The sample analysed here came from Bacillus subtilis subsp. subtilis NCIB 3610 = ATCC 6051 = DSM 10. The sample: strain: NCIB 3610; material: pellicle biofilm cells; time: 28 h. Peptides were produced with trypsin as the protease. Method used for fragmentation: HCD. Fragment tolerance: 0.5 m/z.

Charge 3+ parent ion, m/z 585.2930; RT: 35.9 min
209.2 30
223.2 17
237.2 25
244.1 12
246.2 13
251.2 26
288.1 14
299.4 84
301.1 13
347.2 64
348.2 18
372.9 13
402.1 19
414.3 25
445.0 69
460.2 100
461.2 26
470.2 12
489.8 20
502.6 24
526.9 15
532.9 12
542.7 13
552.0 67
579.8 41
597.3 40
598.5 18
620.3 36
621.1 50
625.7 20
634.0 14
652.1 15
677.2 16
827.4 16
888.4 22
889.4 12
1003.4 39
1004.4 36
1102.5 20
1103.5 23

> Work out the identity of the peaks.
y(2): 246.2
y(3): 347.2
y(4): 460.2
y(5): 597.3
y(5)++: 299.4
y(6)++: 372.9
y(8): 888.4
y(8)++: 445.0
y(9): 1003.4
y(9)++: 502.6
y(10): 1102.5
y(10)++: 552.0
y(11)++: 620.3
y(12)++: 677.2
y(13)+++: 489.8
y(14)+++: 532.9
y(15)++: 827.4
b(3): 288.1
b(4): 402.1
b(6): 652.1
b(13)+++: 470.2
y(10)-H2O++: 542.7
y(4) iso1: 461.2
y(5) iso1: 598.5
y(8) iso1: 889.4

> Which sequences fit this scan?
1. TGENLHVDSGFHITAR [99%]

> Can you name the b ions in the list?
b3, b4, b6 and b13.

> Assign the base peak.
The peak at m/z 460.2 is assigned to y(4), which represents the last 4 residues (ITAR), charge 1+.